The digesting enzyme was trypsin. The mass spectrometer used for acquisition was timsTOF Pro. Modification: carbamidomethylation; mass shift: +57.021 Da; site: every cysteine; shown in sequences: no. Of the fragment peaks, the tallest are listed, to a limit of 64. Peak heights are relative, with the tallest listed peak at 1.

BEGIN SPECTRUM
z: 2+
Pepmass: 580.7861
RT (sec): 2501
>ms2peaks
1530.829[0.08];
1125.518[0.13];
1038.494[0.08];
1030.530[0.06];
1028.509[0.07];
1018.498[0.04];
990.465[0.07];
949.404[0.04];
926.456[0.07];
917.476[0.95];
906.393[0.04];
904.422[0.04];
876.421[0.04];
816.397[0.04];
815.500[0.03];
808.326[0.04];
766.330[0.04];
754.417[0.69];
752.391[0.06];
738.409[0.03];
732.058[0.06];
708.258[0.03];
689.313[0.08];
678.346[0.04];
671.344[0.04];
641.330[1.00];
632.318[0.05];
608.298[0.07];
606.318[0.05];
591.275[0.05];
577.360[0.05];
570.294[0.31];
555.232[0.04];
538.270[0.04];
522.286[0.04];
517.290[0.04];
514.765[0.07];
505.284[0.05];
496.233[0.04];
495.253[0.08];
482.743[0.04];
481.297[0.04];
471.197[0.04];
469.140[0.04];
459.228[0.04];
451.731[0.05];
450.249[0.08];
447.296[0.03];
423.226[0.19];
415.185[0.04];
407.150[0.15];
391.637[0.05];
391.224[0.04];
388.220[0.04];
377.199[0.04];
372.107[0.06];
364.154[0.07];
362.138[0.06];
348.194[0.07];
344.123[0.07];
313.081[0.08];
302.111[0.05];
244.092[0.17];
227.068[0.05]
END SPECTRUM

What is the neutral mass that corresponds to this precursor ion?
1159.558 Da; that is (m/z − 1.00728) times 2.

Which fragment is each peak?
423.226 (y3); 570.294 (y4); 641.330 (y5); 754.417 (y6); 917.476 (y7); 244.092 (b2); 407.150 (b3); 591.275 (b5); 1028.509 (y8-NH3); 514.765 (y8-NH3++); 227.068 (b2-NH3); 348.194 (internal YIA)

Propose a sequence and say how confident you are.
{"DQYIAFFEK": "almost certain"}